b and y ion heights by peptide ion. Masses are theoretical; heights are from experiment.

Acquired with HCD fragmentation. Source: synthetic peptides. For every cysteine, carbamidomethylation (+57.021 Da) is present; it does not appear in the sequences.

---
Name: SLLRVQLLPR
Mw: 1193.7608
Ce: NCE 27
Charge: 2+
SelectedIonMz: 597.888
msms:
  175.119: 38  # y1
  201.123: 29  # b2
  272.172: 53  # y2
  385.256: 17  # y3
  470.309: 21  # b4
  497.830: 12  # y8++
  498.340: 17  # y4
  554.372: 10  # y9++
  569.377: 19  # b5
  626.398: 31  # y5
  725.467: 46  # y6
  810.520: 21  # b7
  923.604: 100  # b8
  1020.656: 16  # b9

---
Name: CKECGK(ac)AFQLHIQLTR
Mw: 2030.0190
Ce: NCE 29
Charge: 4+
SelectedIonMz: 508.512
msms:
  175.119: 5  # y1
  276.167: 2  # y2
  289.133: 6  # b2
  384.230: 15  # y6++
  385.893: 2  # y9+++
  389.251: 6  # y3
  403.170: 19  # b6++
  418.175: 9  # b3
  438.689: 5  # b7++
  440.772: 17  # y7++
  466.273: 2  # y11+++
  504.801: 17  # y8++
  517.309: 22  # y4
  578.335: 78  # y9++
  613.854: 100  # y10++
  624.337: 9  # y15+++
  630.393: 27  # y5
  635.228: 16  # b5
  698.907: 10  # y11++
  727.417: 6  # y12++
  767.452: 31  # y6
  805.333: 6  # b6
  876.370: 4  # b7
  880.536: 17  # y7
  1008.595: 5  # y8

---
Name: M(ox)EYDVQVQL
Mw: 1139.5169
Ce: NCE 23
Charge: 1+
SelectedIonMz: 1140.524
msms:
  260.160: 5  # y2
  277.085: 4  # b2
  440.149: 5  # b3
  487.287: 20  # y4
  555.176: 14  # b4
  586.356: 4  # y5
  654.244: 35  # b5
  782.303: 52  # b6
  881.371: 100  # b7
  1009.430: 35  # b8

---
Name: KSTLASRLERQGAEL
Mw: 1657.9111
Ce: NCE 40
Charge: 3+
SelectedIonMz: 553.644
msms:
  132.102: 6  # y1
  216.134: 2  # b2
  261.145: 1  # y2
  536.299: 2  # y9++
  579.815: 2  # y10++
  615.333: 19  # y11++
  671.875: 14  # y12++
  673.363: 6  # y6
  722.399: 33  # y13++
  765.915: 100  # y14++
  802.405: 5  # y7
  915.489: 5  # y8

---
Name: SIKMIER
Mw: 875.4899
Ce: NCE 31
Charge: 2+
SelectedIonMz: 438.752
msms:
  175.119: 30  # y1
  201.123: 10  # b2
  304.162: 6  # y2
  329.218: 1  # b3
  338.694: 50  # y5++
  395.236: 5  # y6++
  417.246: 29  # y3
  460.259: 6  # b4
  548.286: 95  # y4
  676.381: 100  # y5

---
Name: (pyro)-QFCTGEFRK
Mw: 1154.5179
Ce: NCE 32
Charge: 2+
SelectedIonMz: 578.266
msms:
  147.113: 7  # y1
  259.108: 17  # b2
  303.214: 11  # y2
  318.677: 3  # y5++
  369.201: 15  # y6++
  419.138: 47  # b3
  449.216: 44  # y7++
  450.282: 38  # y3
  520.186: 3  # b4
  522.750: 4  # y8++
  577.208: 2  # b5
  579.325: 17  # y4
  636.346: 100  # y5
  706.250: 2  # b6
  737.394: 78  # y6
  897.425: 17  # y7
  1009.420: 7  # b8

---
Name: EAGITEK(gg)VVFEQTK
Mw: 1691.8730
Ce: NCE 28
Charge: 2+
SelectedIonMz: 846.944
msms:
  147.113: 9  # y1
  201.087: 4  # b2
  248.160: 20  # y2
  258.108: 39  # b3
  371.193: 16  # b4
  376.219: 18  # y3
  472.240: 8  # b5
  505.262: 32  # y4
  546.806: 8  # y8++
  601.283: 5  # b6
  611.327: 6  # y9++
  652.330: 79  # y5
  661.851: 47  # y10++
  718.393: 14  # y11++
  746.904: 30  # y12++
  751.398: 66  # y6
  773.891: 2  # b13++
  782.422: 9  # y13++
  843.421: 14  # b7
  850.467: 63  # y7
  942.489: 14  # b8
  1041.557: 15  # b9
  1092.605: 45  # y8
  1188.626: 7  # b10
  1221.647: 44  # y9
  1317.668: 5  # b11
  1322.695: 100  # y10
  1435.779: 3  # y11
  1445.727: 4  # b12
  1492.801: 6  # y12

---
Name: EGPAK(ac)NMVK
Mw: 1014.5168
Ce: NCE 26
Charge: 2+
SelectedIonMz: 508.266
msms:
  147.113: 25  # y1
  187.071: 2  # b2
  246.181: 10  # y2
  377.222: 6  # y3
  415.234: 100  # y7++
  443.744: 16  # y8++
  491.265: 42  # y4
  661.370: 33  # y5
  732.407: 17  # y6
  829.460: 9  # y7
  886.482: 3  # y8

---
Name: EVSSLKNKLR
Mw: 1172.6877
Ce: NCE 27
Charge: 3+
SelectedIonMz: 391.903
msms:
  175.119: 4  # y1
  229.118: 2  # b2
  265.674: 2  # y4++
  288.203: 5  # y2
  329.722: 10  # y5++
  416.298: 3  # y3
  429.780: 24  # y7++
  473.296: 100  # y8++
  522.830: 6  # y9++
  530.341: 13  # y4
  658.436: 8  # y5

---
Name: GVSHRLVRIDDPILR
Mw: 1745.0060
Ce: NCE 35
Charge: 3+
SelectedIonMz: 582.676
msms:
  157.097: 4  # b2
  175.119: 26  # y1
  288.203: 2  # y2
  325.690: 1  # b6++
  375.224: 1  # b7++
  381.188: 1  # b4
  453.275: 7  # b8++
  498.340: 92  # y4
  509.817: 1  # b9++
  537.289: 2  # b5
  567.331: 34  # b10++
  605.369: 3  # y10++
  613.367: 7  # y5
  624.844: 100  # b11++
  673.370: 5  # b12++
  728.394: 2  # y6
  729.912: 6  # b13++
  786.454: 3  # b14++
  795.465: 1  # y13++
  841.478: 2  # y7

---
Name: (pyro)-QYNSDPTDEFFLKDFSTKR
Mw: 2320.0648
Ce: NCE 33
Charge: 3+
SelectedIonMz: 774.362
msms:
  175.119: 18  # y1
  275.103: 21  # b2
  303.214: 3  # y2
  389.146: 43  # b3
  404.262: 2  # y3
  441.246: 5  # y7++
  476.178: 11  # b4
  491.294: 6  # y4
  497.788: 2  # y8++
  571.322: 4  # y9++
  638.362: 27  # y5
  644.856: 7  # y10++
  709.377: 6  # y11++
  753.389: 26  # y6
  766.891: 16  # y12++
  817.415: 19  # y13++
  865.941: 100  # y14++
  881.484: 25  # y7
  923.455: 10  # y15++
  966.971: 10  # y16++
  994.568: 19  # y8
  1141.636: 17  # y9
  1288.705: 9  # y10
  1417.747: 4  # y11
  1532.774: 3  # y12

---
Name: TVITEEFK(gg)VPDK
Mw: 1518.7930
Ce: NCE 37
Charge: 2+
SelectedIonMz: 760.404
msms:
  147.113: 17  # y1
  201.123: 100  # b2
  262.140: 22  # y2
  314.207: 15  # b3
  359.193: 98  # y3
  415.255: 4  # b4
  458.261: 35  # y4
  544.298: 1  # b5
  673.340: 2  # b6
  700.399: 15  # y5
  820.409: 4  # b7
  847.467: 20  # y6
  976.510: 16  # y7
  1105.552: 10  # y8
  1206.600: 17  # y9
  1319.684: 5  # y10